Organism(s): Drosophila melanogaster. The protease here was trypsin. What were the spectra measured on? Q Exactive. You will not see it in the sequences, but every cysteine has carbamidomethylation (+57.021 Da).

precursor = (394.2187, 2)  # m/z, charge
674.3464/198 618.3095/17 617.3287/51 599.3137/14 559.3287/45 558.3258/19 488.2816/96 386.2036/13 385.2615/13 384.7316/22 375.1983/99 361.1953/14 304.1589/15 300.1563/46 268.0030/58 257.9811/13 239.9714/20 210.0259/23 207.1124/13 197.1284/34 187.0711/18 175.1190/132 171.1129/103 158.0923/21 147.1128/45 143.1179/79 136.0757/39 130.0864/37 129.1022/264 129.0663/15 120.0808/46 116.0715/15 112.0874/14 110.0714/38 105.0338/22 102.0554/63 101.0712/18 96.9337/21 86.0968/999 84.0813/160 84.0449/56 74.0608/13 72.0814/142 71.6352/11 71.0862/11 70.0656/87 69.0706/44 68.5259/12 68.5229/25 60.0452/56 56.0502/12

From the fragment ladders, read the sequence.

The uncharged mass of the precursor at m/z 394.2187 (2+) is 786.423 Da.

Series: y; read from: C-terminus; start: water plus a proton (19.018):
y1 175.1190: +156.1012 = R
y2 304.1589: +129.0399 = E
y3 375.1983: +71.0394 = A
y4 488.2816: +113.0833 = L/I
y5 617.3287: +129.0471 = E
y6 674.3464: +57.0177 = G
Step from the last y ion to MH+: 113.08 = L/I

b ions, from the N-terminus, starting at a proton (1.007):
b2 171.1129: +170.1056 = a mass that would fit A + V, or G + L/I
b3 300.1563: +129.0434 = E

The matching sequence is IGELAER, which has a calculated mass of 786.424 Da. Telling L from I takes more than these masses.

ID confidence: secure
Peak identities: Imm-L/I (86.10), y6 (674.35), y1 (175.12), b2 (171.11), y3 (375.20), y4 (488.28), a2 (143.12), Imm-E (102.06), Imm-E-H2O (84.04), y5 (617.33), b3 (300.16), y1-NH3 (158.09), int(GE) (187.07), y2 (304.16), Imm-R-NH3 (112.09), y5-H2O (599.31)